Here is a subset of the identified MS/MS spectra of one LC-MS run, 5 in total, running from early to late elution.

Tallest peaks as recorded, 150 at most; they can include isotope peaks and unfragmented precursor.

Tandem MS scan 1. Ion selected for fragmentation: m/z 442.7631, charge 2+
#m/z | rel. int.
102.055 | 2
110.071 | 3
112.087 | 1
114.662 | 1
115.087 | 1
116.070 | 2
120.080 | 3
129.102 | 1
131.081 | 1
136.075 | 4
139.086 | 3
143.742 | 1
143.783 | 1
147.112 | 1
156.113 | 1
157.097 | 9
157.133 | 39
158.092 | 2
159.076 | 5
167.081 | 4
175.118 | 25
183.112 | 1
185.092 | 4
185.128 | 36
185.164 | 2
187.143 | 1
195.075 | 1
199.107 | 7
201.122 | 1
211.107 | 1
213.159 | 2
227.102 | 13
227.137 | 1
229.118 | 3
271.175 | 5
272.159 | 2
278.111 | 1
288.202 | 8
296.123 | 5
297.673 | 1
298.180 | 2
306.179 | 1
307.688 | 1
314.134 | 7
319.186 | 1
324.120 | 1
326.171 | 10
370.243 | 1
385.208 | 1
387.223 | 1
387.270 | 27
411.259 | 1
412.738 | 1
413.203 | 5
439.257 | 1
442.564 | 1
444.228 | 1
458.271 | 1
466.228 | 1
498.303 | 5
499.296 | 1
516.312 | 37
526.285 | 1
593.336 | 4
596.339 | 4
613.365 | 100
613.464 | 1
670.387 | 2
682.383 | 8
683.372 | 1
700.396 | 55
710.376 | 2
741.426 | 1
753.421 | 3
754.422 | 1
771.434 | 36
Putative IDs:
1. LASPEVIR	almost certain, 99%
Explained intensity: 92%; Stretches of unproven order: none
Peak annotations: 175.118: y1, 288.202: y2, 387.270: y3, 516.312: y4, 613.365: y5, 700.396: y6, 771.434: y7, 185.128: b2, 272.159: b3, 158.092: y1-NH3, 271.175: y2-NH3, 370.243: y3-NH3, 498.303: y4-H2O, 596.339: y5-NH3, 298.180: y5-H2O++, 682.383: y6-H2O, 683.372: y6-NH3, 753.421: y7-H2O, 157.133: a2, 131.081: int(AS-CO), 157.097: int(SP-CO), 159.076: int(AS), 167.081: int(SP-H2O), 185.092: int(SP), 185.164: int(VI-CO), 199.107: int(PE-CO), 201.122: int(EV-CO), 211.107: int(EV-H2O), 213.159: int(VI), 227.102: int(PE), 229.118: int(EV), 296.123: int(SPE-H2O), 314.134: int(SPE), 326.171: int(PEV), 413.203: int(SPEV), 439.257: int(PEVI), 102.055: immonium E, 112.087: immonium R-NH3, 754.422: y7-H2O isotope

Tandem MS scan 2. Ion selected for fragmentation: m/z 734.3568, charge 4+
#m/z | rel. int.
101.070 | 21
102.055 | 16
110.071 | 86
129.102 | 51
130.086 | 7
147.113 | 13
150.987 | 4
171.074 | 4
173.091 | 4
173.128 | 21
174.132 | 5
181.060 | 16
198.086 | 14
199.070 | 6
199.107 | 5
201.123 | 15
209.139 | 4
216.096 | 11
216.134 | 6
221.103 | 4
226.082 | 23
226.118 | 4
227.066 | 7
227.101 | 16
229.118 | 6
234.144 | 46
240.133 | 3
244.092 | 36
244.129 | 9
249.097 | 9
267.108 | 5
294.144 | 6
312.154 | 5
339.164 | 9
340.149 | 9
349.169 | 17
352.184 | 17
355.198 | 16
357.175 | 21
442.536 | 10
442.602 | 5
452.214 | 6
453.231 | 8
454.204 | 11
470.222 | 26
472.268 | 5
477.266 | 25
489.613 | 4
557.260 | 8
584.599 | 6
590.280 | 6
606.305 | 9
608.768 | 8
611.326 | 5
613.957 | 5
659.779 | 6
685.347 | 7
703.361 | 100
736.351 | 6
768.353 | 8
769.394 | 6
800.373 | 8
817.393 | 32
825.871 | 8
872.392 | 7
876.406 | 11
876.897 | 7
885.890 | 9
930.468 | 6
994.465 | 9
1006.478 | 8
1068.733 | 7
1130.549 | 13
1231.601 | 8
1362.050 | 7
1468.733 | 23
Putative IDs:
1. QDLLSTQHVAEHENTTAELNPEKDSK	highly likely, 90%
Explained intensity: 74%; Stretches of unproven order: Q1-D2, L4-H8, V9-T15, T16-L19
Peak annotations: 147.113: y1, 234.144: y2, 349.169: y3, 477.266: y4, 606.305: y5, 703.361: y6, 352.184: y6++, 817.393: y7, 1231.601: y11, 1006.478: y18++, 244.092: b2, 357.175: b3, 129.102: y1-H2O, 130.086: y1-NH3, 216.134: y2-H2O, 685.347: y6-H2O, 800.373: y7-NH3, 226.082: b2-H2O, 227.066: b2-NH3, 339.164: b3-H2O, 340.149: b3-NH3, 453.231: b4-NH3, 736.351: b13-NH3++, 101.070: a1, 216.096: a2, 173.091: int(TA), 173.128: int(LS-CO), 199.107: int(PE-CO), 201.123: int(LS), 227.101: int(PE), 229.118: int(DL), 244.129: int(KD), 249.097: int(EH-H2O), 267.108: int(EH), 355.198: int(PEK), 454.204: int(STQH), 470.222: int(PEKD), 102.055: immonium E, 110.071: immonium H, 174.132: int(LS-CO) isotope

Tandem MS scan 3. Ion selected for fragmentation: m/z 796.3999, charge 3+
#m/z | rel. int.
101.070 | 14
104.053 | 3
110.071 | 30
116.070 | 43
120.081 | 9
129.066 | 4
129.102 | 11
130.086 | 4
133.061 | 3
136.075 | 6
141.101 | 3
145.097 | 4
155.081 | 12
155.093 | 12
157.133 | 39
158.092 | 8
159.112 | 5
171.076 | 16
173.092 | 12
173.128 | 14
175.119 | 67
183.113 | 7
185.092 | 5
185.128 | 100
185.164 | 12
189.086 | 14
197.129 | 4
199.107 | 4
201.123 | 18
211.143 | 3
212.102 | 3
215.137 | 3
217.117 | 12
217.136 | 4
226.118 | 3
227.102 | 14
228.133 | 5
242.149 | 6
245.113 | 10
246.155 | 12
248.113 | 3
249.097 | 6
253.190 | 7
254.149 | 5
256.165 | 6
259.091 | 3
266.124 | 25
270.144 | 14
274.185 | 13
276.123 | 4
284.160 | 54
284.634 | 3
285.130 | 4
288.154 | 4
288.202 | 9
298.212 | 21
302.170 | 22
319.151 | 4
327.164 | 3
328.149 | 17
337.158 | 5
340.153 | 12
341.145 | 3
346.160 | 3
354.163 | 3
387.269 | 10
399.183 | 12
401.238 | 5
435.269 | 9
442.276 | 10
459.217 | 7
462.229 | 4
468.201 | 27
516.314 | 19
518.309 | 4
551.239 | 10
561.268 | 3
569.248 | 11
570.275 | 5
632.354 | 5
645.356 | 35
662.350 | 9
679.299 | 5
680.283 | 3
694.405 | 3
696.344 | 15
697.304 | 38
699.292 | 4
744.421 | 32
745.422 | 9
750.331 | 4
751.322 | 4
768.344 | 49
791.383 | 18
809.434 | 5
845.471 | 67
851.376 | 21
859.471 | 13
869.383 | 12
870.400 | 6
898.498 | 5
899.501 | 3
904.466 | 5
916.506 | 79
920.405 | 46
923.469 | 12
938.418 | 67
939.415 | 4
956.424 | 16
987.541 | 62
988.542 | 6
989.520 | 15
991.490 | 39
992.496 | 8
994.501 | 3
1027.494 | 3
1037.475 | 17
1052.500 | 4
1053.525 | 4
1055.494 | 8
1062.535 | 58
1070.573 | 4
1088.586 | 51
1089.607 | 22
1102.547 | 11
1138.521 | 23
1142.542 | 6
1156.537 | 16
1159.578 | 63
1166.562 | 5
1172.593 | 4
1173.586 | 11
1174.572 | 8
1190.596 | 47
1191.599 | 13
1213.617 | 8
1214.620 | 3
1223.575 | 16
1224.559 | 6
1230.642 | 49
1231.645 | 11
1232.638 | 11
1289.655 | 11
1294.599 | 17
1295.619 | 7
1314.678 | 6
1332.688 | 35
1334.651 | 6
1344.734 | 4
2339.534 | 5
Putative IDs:
1. HQTMTQAASVTETAATIEEIVR	almost certain, 99%
Explained intensity: 22%; Stretches of unproven order: H1-Q2, T3-A8, E12-A15, T16-I17
Peak annotations: 175.119: y1, 274.185: y2, 387.269: y3, 516.314: y4, 645.356: y5, 859.471: y7, 1332.688: y12, 266.124: b2, 869.383: b8, 956.424: b9, 1055.494: b10, 1156.537: b11, 158.092: y1-NH3, 1213.617: y11-H2O, 1314.678: y12-H2O, 248.113: b2-H2O, 249.097: b2-NH3, 851.376: b8-H2O, 938.418: b9-H2O, 1037.475: b10-H2O, 1138.521: b11-H2O, 1027.494: a10, 270.144: int(SVT-H2O), 288.154: int(SVT), 101.070: immonium Q, 104.053: immonium M, 110.071: immonium H, 939.415: b9-H2O isotope, 1214.620: y11-H2O isotope

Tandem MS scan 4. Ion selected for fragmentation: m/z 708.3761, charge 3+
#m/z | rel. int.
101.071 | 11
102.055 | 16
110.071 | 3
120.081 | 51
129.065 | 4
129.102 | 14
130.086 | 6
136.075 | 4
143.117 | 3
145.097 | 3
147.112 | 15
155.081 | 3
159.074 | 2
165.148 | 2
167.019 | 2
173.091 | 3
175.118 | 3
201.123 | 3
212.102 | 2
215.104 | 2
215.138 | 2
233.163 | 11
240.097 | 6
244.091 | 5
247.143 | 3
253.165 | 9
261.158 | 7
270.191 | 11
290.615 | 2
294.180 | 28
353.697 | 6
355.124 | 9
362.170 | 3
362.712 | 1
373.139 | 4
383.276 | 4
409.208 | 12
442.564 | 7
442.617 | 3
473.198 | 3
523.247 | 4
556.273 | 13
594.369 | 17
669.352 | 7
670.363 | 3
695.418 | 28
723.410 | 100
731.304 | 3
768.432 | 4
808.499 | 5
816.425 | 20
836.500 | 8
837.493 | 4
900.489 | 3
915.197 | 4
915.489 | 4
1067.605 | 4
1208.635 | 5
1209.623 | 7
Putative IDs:
1. LRLPNEIEQDVFLFDFK	almost certain, 99%
Explained intensity: 78%; Stretches of unproven order: L1-R2, P4-N5, E8-D10
Peak annotations: 147.112: y1, 294.180: y2, 409.208: y3, 556.273: y4, 669.352: y5, 816.425: y6, 915.489: y7, 270.191: b2, 383.276: b3, 594.369: b5, 723.410: b6, 836.500: b7, 129.102: y1-H2O, 130.086: y1-NH3, 253.165: b2-NH3, 353.697: b6-NH3++, 695.418: a6, 808.499: a7, 212.102: int(PN), 233.163: int(FL-CO), 244.091: int(NE), 247.143: int(VF), 261.158: int(FL), 362.170: int(DVF), 101.071: immonium Q, 102.055: immonium E, 120.081: immonium F

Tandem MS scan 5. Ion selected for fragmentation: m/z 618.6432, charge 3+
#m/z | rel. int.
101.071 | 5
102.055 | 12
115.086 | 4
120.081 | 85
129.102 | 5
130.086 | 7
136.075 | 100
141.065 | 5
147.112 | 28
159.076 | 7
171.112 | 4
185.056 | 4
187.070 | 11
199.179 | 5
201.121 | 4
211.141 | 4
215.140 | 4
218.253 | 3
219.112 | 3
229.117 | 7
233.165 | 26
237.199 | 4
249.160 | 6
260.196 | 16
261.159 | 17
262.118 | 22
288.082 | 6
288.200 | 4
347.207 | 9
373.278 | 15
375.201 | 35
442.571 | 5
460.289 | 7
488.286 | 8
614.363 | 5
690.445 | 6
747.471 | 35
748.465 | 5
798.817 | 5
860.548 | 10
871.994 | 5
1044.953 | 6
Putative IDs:
1. ADLDGDDEYLGGFIILK	highly likely, 90%
Explained intensity: 81%; Stretches of unproven order: A1-D2, L3-Y9, G12-I14
Peak annotations: 147.112: y1, 260.196: y2, 373.278: y3, 690.445: y6, 747.471: y7, 860.548: y8, 187.070: b2, 129.102: y1-H2O, 130.086: y1-NH3, 159.076: a2, 171.112: int(LG), 201.121: int(DL-CO), 229.117: int(DL), 233.165: int(FI-CO), 261.159: int(FI), 262.118: int(GGF), 288.082: int(DGD), 375.201: int(LGGF), 102.055: immonium E, 120.081: immonium F, 136.075: immonium Y

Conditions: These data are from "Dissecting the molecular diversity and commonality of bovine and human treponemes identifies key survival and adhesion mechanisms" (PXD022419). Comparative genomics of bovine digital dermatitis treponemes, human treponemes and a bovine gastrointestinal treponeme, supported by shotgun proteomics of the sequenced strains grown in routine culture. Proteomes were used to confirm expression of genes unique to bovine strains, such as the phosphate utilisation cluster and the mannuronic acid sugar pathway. Recorded for this sample: material: cell pellet. The enzyme used for digestion was trypsin. Analysis was carried out on Q Exactive.